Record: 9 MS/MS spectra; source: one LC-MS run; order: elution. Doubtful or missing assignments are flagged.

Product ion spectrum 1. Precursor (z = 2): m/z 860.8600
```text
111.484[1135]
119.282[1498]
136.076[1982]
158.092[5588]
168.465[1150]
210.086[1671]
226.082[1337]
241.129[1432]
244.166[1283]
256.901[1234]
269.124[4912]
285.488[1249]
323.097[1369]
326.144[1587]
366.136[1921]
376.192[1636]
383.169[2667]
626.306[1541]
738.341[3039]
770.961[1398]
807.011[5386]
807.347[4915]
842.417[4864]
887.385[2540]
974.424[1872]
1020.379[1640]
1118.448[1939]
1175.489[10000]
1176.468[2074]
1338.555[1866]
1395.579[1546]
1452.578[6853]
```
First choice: [Delta:H(2)C(2)]-NQGGYGGSSSSSSYGSGR [40%]
Measured neutral mass: 1719.705 Da
Interpreted peaks:
m/z 136.076: imm Y
m/z 158.092: y1-NH3
m/z 241.129: a2
m/z 269.124: b2
m/z 326.144: b3
m/z 366.136: b4-NH3
m/z 376.192: y4
m/z 383.169: b4
m/z 887.385: y9
m/z 974.424: y10
m/z 1175.489: y13
m/z 1338.555: y14
m/z 1395.579: y15
m/z 1452.578: y16

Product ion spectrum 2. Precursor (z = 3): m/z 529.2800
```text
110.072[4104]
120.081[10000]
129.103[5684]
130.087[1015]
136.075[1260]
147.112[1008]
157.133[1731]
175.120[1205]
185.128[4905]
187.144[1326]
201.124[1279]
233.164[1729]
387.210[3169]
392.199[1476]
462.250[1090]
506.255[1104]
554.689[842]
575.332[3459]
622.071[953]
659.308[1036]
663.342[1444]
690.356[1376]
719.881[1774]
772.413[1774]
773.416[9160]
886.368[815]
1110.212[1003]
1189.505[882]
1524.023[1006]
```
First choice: FLNRHDLDLIC[Propionamide]R [75%]
Measured neutral mass: 1584.818 Da
Interpreted peaks:
m/z 110.072: imm H
m/z 120.081: imm F
m/z 175.120: y1
m/z 233.164: a2
m/z 392.199: b6(2+)
m/z 462.250: y3
m/z 506.255: b8(2+)
m/z 575.332: y4
m/z 663.342: y10(2+)
m/z 690.356: y5
m/z 719.881: y11(2+)

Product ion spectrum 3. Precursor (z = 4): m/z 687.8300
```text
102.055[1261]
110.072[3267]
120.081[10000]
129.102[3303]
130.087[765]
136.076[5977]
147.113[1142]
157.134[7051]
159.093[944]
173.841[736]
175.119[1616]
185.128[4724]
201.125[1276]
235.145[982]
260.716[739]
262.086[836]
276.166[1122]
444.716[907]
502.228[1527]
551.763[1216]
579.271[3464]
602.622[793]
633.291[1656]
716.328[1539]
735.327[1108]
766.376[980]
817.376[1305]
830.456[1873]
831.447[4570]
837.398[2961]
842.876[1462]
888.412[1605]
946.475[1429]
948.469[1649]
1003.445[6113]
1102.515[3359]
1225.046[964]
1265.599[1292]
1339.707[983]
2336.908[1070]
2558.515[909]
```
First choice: AS[Formyl]TLEAMRDVYIVQDLM[Oxidation]ETDLYK [25%]; AST[Formyl]LEAMRDVYIVQDLM[Oxidation]ETDLYK [5%]
Measured neutral mass: 2747.291 Da
Interpreted peaks for the leading candidate:
m/z 102.055: imm E
m/z 129.102: y1-H2O
m/z 130.087: y1-NH3
m/z 136.076: imm Y
m/z 147.113: y1
m/z 444.716: b8(2+)
m/z 502.228: b9(2+)
m/z 551.763: b10(2+)
m/z 633.291: b11(2+)
m/z 888.412: b8
m/z 1003.445: b9
m/z 1102.515: b10
m/z 1265.599: b11

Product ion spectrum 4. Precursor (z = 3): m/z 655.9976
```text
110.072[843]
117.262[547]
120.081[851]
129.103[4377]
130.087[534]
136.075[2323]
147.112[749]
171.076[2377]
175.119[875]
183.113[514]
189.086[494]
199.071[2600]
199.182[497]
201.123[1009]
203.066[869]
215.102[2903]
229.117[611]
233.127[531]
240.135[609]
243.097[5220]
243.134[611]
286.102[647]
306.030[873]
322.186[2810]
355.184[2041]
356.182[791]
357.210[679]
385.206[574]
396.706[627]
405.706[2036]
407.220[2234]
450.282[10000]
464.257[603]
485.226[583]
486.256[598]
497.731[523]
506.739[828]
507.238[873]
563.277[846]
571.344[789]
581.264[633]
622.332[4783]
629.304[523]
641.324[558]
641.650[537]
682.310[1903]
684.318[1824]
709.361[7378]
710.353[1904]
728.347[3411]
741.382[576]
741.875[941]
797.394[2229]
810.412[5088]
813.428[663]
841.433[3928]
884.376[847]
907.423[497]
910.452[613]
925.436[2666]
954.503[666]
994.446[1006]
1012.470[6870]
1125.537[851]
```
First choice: [Delta:H(2)C(2)]-TDLEKDIISDTSGDFRK [85%]
Modifications: an acetaldehyde adduct on the N-terminus; Calculated monoisotopic mass: 1964.9691 Da; Measured neutral mass: 1964.971 Da
Interpreted peaks:
m/z 120.081: imm F
m/z 129.103: y1-H2O
m/z 130.087: y1-NH3
m/z 147.112: y1
m/z 171.076: int(TS-H2O)
m/z 183.113: int(IS-H2O)
m/z 189.086: int(TS)
m/z 201.123: int(IS)
m/z 203.066: int(SD)
m/z 215.102: a2
m/z 229.117: int(DL)
m/z 243.097: b2
m/z 243.134: int(LE)
m/z 355.184: y6(2+)
m/z 356.182: b3
m/z 357.210: int(KDI)
m/z 396.706: y7-H2O(2+)
m/z 405.706: y7(2+)
m/z 450.282: y3
m/z 485.226: b4
m/z 486.256: int(DLEK)
m/z 497.731: y9-H2O(2+)
m/z 506.739: y9(2+)
m/z 507.238: y9(2+) isotope
m/z 563.277: y10(2+)
m/z 622.332: y5
m/z 629.304: b11(2+)
m/z 709.361: y6
m/z 728.347: b6
m/z 741.382: y13(2+)
m/z 797.394: y14-NH3(2+)
m/z 810.412: y7
m/z 841.433: b7
m/z 907.423: y8-H2O
m/z 910.452: b16(2+)
m/z 925.436: y8
m/z 954.503: b8
m/z 994.446: y9-H2O
m/z 1012.470: y9
m/z 1125.537: y10

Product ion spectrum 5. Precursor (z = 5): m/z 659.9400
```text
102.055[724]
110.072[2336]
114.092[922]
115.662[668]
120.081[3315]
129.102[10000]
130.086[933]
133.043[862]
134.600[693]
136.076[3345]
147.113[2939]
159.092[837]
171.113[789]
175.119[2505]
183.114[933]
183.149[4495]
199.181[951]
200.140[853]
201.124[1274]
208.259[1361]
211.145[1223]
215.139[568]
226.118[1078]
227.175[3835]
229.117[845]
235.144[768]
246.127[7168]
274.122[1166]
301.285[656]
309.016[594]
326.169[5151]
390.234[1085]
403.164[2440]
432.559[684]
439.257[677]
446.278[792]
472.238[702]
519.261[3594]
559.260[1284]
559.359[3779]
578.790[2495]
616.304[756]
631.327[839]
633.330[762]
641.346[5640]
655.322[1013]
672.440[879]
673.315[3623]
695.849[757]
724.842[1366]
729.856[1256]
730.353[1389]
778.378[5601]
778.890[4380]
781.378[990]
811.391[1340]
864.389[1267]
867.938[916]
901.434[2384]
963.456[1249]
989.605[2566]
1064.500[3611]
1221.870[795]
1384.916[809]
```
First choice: C[Carbamidomethyl]LEN[Deamidated]GNLKEKDILVLPLDLTDTGSHEAATK [65%]; C[Carbamidomethyl]LENGN[Deamidated]LKEKDILVLPLDLTDTGSHEAATK [15%]; C[Carbamidomethyl]LENGNLKEKDILVLPLDLTDTGSHEAATK at M+1 [10%]
Protein's organism: Homo sapiens; Measured neutral mass: 3294.664 Da
Interpreted peaks for the leading candidate:
m/z 102.055: imm E
m/z 110.072: imm H
m/z 129.102: y1-H2O
m/z 130.086: y1-NH3
m/z 133.043: a1
m/z 147.113: y1
m/z 246.127: a2
m/z 274.122: b2
m/z 326.169: int(PLD)
m/z 390.234: y4
m/z 403.164: b3
m/z 439.257: int(LPLD)
m/z 519.261: y15(3+)
m/z 559.260: y11(2+)
m/z 673.315: y13(2+)
m/z 729.856: y14(2+)
m/z 730.353: y14(2+) isotope
m/z 778.378: y15(2+)
m/z 901.434: y9

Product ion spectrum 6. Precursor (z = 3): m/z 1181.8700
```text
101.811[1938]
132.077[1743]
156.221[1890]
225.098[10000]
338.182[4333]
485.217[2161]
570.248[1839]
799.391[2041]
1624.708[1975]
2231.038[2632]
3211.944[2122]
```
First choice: SHIM[Oxidation]PAEFSSC[Carbamidomethyl]PLNSDEEVNKWLHFYEMK at M+2 [45%]; SHIM[Oxidation]PAEFSSC[Carbamidomethyl]PLNSDEEVN[Deamidated]KWLHFYEMK at M+1 [5%]; SHIM[Oxidation]PAEFSSC[Carbamidomethyl]PLN[Deamidated]SDEEVNKWLHFYEMK at M+1 [5%]
Measured neutral mass: 3542.588 Da (M+2 peak)
Interpreted peaks for the leading candidate:
m/z 225.098: b2
m/z 338.182: b3
m/z 485.217: b4
m/z 570.248: y4

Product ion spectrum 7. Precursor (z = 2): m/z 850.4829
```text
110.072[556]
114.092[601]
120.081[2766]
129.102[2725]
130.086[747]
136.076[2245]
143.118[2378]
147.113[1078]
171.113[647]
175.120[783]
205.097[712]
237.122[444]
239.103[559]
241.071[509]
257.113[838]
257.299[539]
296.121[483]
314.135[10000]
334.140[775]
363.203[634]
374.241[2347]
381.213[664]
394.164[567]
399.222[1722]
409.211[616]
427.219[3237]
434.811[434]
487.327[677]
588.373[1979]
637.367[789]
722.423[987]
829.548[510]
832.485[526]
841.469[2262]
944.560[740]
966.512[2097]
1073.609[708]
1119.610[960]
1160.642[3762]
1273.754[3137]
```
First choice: [Acetyl]-VDGILSEDKLTIGGIK [80%]
Measured neutral mass: 1698.951 Da
Interpreted peaks:
m/z 114.092: a1
m/z 129.102: y1-H2O
m/z 130.086: y1-NH3
m/z 143.118: int(GI-CO)
m/z 147.113: y1
m/z 171.113: int(GI)
m/z 239.103: b2-H2O
m/z 257.113: b2
m/z 296.121: b3-H2O
m/z 314.135: b3
m/z 374.241: y4
m/z 399.222: a4
m/z 409.211: b4-H2O
m/z 427.219: b4
m/z 487.327: y5
m/z 588.373: y6
m/z 637.367: y12(2+)
m/z 722.423: y14(2+)
m/z 829.548: y8
m/z 841.469: p-H2O(2+)
m/z 944.560: y9
m/z 1073.609: y10
m/z 1160.642: y11
m/z 1273.754: y12

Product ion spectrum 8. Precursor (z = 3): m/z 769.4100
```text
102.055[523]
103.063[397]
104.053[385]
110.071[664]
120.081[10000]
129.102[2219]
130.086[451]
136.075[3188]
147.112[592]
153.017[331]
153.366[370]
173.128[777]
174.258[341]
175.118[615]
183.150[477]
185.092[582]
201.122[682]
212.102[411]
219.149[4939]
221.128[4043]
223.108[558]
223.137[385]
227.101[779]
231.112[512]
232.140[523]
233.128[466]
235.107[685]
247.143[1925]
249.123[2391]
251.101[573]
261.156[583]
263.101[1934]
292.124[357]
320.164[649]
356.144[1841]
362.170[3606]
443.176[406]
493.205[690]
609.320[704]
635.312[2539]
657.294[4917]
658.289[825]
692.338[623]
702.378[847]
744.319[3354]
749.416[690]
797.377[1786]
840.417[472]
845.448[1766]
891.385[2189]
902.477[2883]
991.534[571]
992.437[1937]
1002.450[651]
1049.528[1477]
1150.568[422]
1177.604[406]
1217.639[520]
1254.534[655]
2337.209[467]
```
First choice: YSEGIKHVLQTFGPIPEFSR at M+1 [90%]
Modifications: none; Chemical formula: C107H161N27O30; Calculated monoisotopic mass: 2304.1903 Da; Protein's organism: Homo sapiens; Measured neutral mass: 2305.208 Da (M+1 peak)
Interpreted peaks:
m/z 102.055: imm E
m/z 110.071: imm H
m/z 120.081: imm F
m/z 136.075: imm Y
m/z 175.118: y1
m/z 223.108: a2
m/z 251.101: b2
m/z 635.312: y5
m/z 702.378: b12(2+)
m/z 845.448: y7
m/z 902.477: y8
m/z 1049.528: y9
m/z 1150.568: y10

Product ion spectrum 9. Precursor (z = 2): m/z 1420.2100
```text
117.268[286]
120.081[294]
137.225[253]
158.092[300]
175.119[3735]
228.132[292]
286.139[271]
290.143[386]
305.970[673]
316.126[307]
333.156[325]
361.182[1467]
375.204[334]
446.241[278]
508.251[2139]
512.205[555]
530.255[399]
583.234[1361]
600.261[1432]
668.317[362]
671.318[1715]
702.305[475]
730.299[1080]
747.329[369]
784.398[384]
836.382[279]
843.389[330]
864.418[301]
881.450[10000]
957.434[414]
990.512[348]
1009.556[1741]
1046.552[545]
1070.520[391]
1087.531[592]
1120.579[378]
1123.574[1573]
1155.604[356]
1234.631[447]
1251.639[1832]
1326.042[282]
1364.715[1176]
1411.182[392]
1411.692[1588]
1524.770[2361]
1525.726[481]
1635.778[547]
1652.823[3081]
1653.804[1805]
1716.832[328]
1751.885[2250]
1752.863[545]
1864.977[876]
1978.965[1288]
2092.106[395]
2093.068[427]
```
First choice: GDLENAFLNLVQC[Carbamidomethyl]IQNKPLYFADR at M+1 [85%]; GDLENAFLN[Deamidated]LVQC[Carbamidomethyl]IQNKPLYFADR [5%]
Modifications: carbamidomethylation on C13; Chemical formula: C127H196N34O38S; Calculated monoisotopic mass: 2837.4170 Da; Protein's organism: Homo sapiens; Measured neutral mass: 2838.405 Da (M+1 peak)
Interpreted peaks for the leading candidate:
m/z 120.081: imm F
m/z 158.092: y1-NH3
m/z 175.119: y1
m/z 228.132: int(LN)
m/z 286.139: b3
m/z 290.143: y2
m/z 333.156: int(NAF)
m/z 361.182: y3
m/z 375.204: int(FLN)
m/z 446.241: int(NAFL)
m/z 508.251: y4
m/z 512.205: b5-NH3
m/z 583.234: b6-NH3
m/z 600.261: b6
m/z 671.318: y5
m/z 730.299: b7-NH3
m/z 747.329: b7
m/z 784.398: y6
m/z 843.389: b8-NH3
m/z 864.418: y7-NH3
m/z 881.450: y7
m/z 957.434: b9-NH3
m/z 1009.556: y8
m/z 1046.552: y17(2+)
m/z 1070.520: b10-NH3
m/z 1087.531: b10
m/z 1123.574: y9
m/z 1155.604: y19(2+)
m/z 1234.631: y10-NH3
m/z 1251.639: y10
m/z 1364.715: y11
m/z 1411.182: p-NH3(2+)
m/z 1411.692: p-NH3(2+) isotope
m/z 1524.770: y12
m/z 1635.778: y13-NH3
m/z 1652.823: y13
m/z 1751.885: y14
m/z 1864.977: y15
m/z 2092.106: y17

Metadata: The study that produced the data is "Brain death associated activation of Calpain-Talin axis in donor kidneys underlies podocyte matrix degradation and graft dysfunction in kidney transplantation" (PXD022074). Organism of origin: Homo sapiens. The digesting enzyme was trypsin. MS used: Q Exactive HF.